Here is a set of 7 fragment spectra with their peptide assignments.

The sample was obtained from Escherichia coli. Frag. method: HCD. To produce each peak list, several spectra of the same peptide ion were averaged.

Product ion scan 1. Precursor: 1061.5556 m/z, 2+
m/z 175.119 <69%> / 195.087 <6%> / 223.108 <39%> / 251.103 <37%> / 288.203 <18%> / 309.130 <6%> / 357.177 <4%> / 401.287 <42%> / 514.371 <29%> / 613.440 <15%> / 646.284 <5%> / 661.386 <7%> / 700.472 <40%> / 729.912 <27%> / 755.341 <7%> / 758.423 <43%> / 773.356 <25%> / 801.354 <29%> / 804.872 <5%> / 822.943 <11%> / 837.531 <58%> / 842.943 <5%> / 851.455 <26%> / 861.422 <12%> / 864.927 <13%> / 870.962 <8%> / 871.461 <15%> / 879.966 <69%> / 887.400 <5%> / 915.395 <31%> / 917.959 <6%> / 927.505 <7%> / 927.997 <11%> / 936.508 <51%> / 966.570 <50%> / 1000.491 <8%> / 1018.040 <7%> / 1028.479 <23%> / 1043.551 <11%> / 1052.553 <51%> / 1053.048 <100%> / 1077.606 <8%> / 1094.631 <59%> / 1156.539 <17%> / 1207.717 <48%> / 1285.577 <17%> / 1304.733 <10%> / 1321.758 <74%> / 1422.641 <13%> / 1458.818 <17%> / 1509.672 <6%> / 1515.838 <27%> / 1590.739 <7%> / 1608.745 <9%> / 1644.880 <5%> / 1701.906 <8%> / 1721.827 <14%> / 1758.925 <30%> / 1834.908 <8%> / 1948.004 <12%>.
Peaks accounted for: y1 175.119 | int(GH) 195.087 | a2 223.108 | b2 251.103 | y2 288.203 | int(GHN) 309.130 | int(IGGE) 357.177 | y3 401.287 | y4 514.371 | y5 613.440 | b7-H2O 646.284 | y11^2 661.386 | y6 700.472 | y12^2 729.912 | b14^2 755.341 | y13^2 758.423 | a8 773.356 | b8 801.354 | b15^2 804.872 | y14^2 822.943 | y7 837.531 | y15-NH3^2 842.943 | y15^2 851.455 | b16^2 861.422 | y16-H2O^2 870.962 | y16-NH3^2 871.461 | y16^2 879.966 | a9 887.400 | b9 915.395 | b17^2 917.959 | y17-H2O^2 927.505 | y17-NH3^2 927.997 | y17^2 936.508 | y8 966.570 | a10 1000.491 | y18^2 1018.040 | b10 1028.479 | parent-H2O^2 1052.553 | parent-NH3^2 1053.048 | y9-NH3 1077.606 | y9 1094.631 | b11 1156.539 | y10 1207.717 | b12 1285.577 | y11-NH3 1304.733 | y11 1321.758 | b13 1422.641 | y12 1458.818 | b14 1509.672 | y13 1515.838 | b15-H2O 1590.739 | b15 1608.745 | y14 1644.880 | y15 1701.906 | b16 1721.827 | y16 1758.925 | b17 1834.908 | b18 1948.004
Match: SYIGGEGHNLQEHSVILIR
Estimated confidence: 0.99
Also possible: none
Modifications: none
Chemical formula: C93H148N28O29
Share of listed intensity explained: 98%
Stretches of unproven order: none

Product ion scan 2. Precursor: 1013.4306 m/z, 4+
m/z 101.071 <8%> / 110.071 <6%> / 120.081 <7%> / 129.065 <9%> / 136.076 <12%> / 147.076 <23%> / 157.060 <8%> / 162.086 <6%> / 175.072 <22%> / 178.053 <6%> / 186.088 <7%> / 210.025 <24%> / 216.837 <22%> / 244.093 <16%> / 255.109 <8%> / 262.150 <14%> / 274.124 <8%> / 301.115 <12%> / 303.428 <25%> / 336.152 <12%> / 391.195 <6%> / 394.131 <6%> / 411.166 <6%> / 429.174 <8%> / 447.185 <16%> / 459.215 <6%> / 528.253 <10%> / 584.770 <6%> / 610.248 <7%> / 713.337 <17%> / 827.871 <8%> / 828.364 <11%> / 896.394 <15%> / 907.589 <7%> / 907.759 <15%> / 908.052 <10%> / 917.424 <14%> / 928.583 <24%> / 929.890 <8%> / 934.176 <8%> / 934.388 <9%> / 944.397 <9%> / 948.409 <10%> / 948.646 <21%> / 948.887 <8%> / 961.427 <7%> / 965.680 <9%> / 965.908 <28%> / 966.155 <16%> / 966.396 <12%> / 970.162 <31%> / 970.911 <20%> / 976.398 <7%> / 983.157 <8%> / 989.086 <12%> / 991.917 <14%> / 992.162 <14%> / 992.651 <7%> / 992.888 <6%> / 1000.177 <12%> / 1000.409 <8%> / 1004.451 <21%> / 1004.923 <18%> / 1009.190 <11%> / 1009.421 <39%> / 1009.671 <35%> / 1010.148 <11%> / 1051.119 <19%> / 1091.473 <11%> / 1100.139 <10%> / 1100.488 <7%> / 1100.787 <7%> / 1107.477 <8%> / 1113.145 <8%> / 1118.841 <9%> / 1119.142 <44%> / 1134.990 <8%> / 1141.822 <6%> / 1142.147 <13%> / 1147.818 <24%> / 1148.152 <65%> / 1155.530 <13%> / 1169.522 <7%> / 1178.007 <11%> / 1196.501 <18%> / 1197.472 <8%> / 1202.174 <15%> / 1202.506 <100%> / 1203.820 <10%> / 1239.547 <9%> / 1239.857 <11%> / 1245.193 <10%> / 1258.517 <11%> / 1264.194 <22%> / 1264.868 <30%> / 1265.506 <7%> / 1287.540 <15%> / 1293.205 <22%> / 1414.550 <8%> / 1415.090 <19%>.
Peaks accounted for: imm(Q) 101.071 | imm(H) 110.071 | imm(F) 120.081 | imm(Y) 136.076 | a2 147.076 | b2-H2O 157.060 | b2 175.072 | b3-H2O 244.093 | y2 262.150 | b4-H2O 301.115 | y3 391.195 | b5-H2O 429.174 | b5 447.185 | y8^2 459.215 | y4 528.253 | b6 610.248 | y6 713.337 | y16^2 827.871 | y24^3 828.364 | y17^2 896.394 | y8 917.424 | y30^3 989.086 | y9 1004.451 | parent-NH3^4 1009.190 | y35^3 1147.818 | y35^3+i 1148.152 | y23-NH3^2 1169.522 | y23^2 1178.007 | y36^3 1202.174
Match: SSSGQYSGFGQHGSGSGQSSGFGQHGTGSGQYSGFGQHESR
Estimated confidence: 0.90
Also possible: none
Modifications: none
Chemical formula: C167H236N56O64
Share of listed intensity explained: 28%
Stretches of unproven order: S3-Q5, S7-Q11, H12-G17, S19-Q24, G26-Y32, G34-F35, G36-Q37, S40-R41

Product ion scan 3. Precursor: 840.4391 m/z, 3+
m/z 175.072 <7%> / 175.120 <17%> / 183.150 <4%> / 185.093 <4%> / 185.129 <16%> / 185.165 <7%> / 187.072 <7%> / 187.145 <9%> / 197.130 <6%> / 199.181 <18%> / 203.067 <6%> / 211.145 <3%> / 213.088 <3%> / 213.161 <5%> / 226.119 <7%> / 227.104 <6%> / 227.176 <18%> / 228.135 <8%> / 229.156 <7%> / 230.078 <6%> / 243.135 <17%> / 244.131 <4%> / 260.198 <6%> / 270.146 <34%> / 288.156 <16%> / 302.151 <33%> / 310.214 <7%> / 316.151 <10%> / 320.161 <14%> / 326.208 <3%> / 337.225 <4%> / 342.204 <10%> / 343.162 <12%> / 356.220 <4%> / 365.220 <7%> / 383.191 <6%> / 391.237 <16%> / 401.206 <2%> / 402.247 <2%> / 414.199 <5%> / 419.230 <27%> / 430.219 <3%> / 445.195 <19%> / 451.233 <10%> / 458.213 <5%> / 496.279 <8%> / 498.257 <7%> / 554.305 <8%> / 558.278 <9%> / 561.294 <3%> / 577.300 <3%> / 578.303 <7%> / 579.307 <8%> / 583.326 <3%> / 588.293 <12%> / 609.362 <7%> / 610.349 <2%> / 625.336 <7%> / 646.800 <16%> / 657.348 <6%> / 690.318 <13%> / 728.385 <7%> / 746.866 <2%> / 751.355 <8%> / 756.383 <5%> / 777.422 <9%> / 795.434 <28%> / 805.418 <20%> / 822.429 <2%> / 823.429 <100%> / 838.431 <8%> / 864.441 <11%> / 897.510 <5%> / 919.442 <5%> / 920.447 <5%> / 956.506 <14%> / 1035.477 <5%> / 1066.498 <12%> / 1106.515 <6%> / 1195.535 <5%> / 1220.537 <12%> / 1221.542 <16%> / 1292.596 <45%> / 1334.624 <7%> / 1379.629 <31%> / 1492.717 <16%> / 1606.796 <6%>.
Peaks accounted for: b2 175.072 | y1 175.120 | y3^2 226.119 | b3-H2O 270.146 | b3 288.156 | int(SDL) 316.151 | int(LLD) 342.204 | int(DALT) 401.206 | int(ESDL) 445.195 | y3 451.233 | b5-H2O 498.257 | y4 588.293 | y10^2 646.800 | y11^2 690.318 | y12^2 746.866 | y5 751.355 | y6 864.441 | y8 1066.498 | y9 1195.535 | y10 1292.596 | y11 1379.629 | y12 1492.717
Match: SSLLDALTLLLSPESDLYHFER
Estimated confidence: 0.99
Also possible: none
Modifications: none
Chemical formula: C114H179N27O37
Share of listed intensity explained: 33%
Stretches of unproven order: L4-L10, S15-D16, F20-E21

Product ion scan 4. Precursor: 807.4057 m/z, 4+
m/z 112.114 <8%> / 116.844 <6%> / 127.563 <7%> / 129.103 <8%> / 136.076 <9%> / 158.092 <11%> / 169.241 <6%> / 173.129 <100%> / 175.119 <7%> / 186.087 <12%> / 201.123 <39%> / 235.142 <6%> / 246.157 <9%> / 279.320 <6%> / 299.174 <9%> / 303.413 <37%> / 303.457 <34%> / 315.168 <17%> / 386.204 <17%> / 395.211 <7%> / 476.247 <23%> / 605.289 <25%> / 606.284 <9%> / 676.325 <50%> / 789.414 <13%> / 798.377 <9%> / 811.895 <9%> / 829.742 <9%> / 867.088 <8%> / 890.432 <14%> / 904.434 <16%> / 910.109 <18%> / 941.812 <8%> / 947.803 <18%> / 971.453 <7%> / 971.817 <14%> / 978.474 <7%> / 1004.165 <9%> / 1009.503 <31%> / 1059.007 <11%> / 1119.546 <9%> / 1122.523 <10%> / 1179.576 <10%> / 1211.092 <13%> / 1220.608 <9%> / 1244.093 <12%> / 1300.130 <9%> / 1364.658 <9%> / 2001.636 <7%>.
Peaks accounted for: y1-NH3 158.092 | a2 173.129 | y1 175.119 | int(NA) 186.087 | b2 201.123 | y2 246.157 | int(NAL) 299.174 | b3 315.168 | b4 386.204 | y7^2 395.211 | y4 476.247 | y5 605.289 | y5+i 606.284 | y6 676.325 | y7 789.414 | y23^3 867.088 | y24^3 910.109 | y25^3 947.803 | y27^3 1009.503 | y20^2 1122.523 | b22-NH3^2 1211.092 | y23^2 1300.130 | y24^2 1364.658
Match: TVNALEIELQAQHSMRDALESTLAETEAR
Estimated confidence: 0.90
Also possible: none
Modifications: none
Chemical formula: C134H224N40O50S
Share of listed intensity explained: 62%
Stretches of unproven order: T1-V2, I7-L9, Q10-T22, T26-E27

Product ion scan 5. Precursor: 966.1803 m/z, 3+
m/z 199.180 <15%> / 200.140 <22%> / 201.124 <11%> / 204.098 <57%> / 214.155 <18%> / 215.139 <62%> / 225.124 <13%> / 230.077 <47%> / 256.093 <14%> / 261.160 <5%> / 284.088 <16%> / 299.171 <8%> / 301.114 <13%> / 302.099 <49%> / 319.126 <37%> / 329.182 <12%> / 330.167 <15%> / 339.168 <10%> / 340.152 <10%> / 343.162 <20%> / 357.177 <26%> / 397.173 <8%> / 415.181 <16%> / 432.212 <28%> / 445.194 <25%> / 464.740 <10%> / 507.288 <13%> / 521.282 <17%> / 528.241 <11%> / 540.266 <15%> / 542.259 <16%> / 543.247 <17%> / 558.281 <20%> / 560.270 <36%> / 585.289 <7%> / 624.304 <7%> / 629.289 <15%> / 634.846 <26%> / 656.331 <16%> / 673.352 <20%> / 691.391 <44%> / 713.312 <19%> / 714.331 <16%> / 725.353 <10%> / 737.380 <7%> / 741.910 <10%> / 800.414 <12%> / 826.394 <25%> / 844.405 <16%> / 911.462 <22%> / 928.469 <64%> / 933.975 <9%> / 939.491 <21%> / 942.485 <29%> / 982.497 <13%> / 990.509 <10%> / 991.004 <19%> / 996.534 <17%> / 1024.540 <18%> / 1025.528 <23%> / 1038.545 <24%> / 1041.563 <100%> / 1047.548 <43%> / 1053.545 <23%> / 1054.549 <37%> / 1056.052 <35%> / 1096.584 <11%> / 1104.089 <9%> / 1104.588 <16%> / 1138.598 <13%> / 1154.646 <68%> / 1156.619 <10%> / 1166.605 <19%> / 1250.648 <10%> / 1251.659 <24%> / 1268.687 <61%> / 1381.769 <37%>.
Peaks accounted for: y2 204.098 | b2 215.139 | int(DN) 230.077 | int(ANI) 299.171 | y3-H2O 301.114 | y3-NH3 302.099 | y3 319.126 | int(NLT) 329.182 | b3 330.167 | int(IDN) 343.162 | int(QID) 357.177 | y4-NH3 415.181 | y4 432.212 | b4 445.194 | b8^2 464.740 | b9^2 521.282 | b5-H2O 540.266 | y5-H2O 542.259 | y5-NH3 543.247 | b5 558.281 | y5 560.270 | b11^2 634.846 | y6-NH3 656.331 | y6 673.352 | b12^2 691.391 | b13^2 741.910 | b7 800.414 | b8 928.469 | b17-NH3^2 933.975 | b17^2 942.485 | b18-H2O^2 990.509 | b18-NH3^2 991.004 | y9-NH3 996.534 | b9-NH3 1024.540 | b9 1041.563 | b19-NH3^2 1047.548 | b19^2 1056.052 | b20-NH3^2 1104.089 | b20-NH3^2+i 1104.588 | b10 1154.646 | b11-NH3 1251.659 | b11 1268.687 | b12 1381.769
Match: TIDDLKNQILNLTTDNANILLQIDNA
Estimated confidence: 0.99
Also possible: none
Modifications: none
Chemical formula: C124H210N34O45
Share of listed intensity explained: 71%
Stretches of unproven order: T1-I2, K6-N7, T14-A17, N18-I19, N25-A26

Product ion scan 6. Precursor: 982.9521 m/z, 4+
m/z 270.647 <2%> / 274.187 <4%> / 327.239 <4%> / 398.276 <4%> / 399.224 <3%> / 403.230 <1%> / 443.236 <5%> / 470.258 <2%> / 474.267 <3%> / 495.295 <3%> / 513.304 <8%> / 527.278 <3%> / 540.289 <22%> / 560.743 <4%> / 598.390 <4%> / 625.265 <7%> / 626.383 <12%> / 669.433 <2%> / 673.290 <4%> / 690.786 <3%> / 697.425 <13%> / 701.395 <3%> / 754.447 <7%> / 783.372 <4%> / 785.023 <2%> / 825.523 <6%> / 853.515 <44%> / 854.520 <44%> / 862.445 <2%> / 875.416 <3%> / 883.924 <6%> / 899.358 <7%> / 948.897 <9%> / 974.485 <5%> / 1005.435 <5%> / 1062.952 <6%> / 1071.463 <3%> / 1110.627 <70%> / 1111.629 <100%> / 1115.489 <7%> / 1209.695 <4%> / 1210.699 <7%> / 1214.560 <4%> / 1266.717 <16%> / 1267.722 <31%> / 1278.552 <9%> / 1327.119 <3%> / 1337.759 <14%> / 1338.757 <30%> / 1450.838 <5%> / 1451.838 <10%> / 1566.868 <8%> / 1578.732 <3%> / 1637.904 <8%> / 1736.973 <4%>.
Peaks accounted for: y5^2 270.647 | y4 443.236 | y5 540.289 | b9^2 560.743 | b10^2 625.265 | b6 673.290 | b11^2 690.786 | y7 783.372 | b15^2 899.358 | b16^2 948.897 | b17^2 1005.435 | b18^2 1062.952 | y10 1115.489 | y11-CH4SO 1214.560 | y11 1278.552
Match: TREGNDFYHEMTDSNVIDKVSLVYGQM[Oxidation]NEPPGNR
Estimated confidence: 0.90
Also possible: none
Modifications: oxidation on M27
Chemical formula: C166H254N48O59S2
Share of listed intensity explained: 16%
Stretches of unproven order: T1-D6, F7-H9, T12-N15, K19-V23, G25-M27, N28-E29, P31-R34

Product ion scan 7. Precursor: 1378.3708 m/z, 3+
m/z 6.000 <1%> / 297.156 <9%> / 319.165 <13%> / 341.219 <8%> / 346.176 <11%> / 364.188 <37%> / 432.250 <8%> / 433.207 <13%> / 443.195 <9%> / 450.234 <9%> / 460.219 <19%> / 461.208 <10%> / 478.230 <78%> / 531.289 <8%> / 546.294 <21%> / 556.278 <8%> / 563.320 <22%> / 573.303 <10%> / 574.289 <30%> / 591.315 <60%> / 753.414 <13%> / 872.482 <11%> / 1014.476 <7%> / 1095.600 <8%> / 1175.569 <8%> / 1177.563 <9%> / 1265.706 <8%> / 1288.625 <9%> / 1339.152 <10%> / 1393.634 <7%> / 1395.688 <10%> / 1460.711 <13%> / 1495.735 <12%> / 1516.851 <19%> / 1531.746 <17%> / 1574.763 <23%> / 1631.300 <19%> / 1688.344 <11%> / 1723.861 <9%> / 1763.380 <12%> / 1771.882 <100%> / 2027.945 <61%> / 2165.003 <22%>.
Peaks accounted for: int(LNI) 341.219 | b3-H2O 346.176 | b3 364.188 | a4 450.234 | b4-H2O 460.219 | b4-NH3 461.208 | b4 478.230 | y4 531.289 | a5 563.320 | b5-H2O 573.303 | b5-NH3 574.289 | b5 591.315 | b8 872.482 | y18^2 1014.476 | y10 1177.563 | y24^2 1288.625 | y25^2 1339.152 | y12 1393.634 | y26^2 1395.688 | y28^2 1495.735 | y30^2 1574.763 | y31^2 1631.300 | y34-NH3^2 1763.380 | y34^2 1771.882 | y18 2027.945 | y19 2165.003
Match: SYLNIPAIISAAEITGAVAIHPGYGFLSENANFAEQVER
Estimated confidence: 0.90
Also possible: none
Modifications: none
Chemical formula: C187H286N48O58
Share of listed intensity explained: 76%
Stretches of unproven order: S1-L3, P6-I8, S10-A11, A12-E13, G16-I20, P22-L27, S28-E29, N30-E35, Q36-R39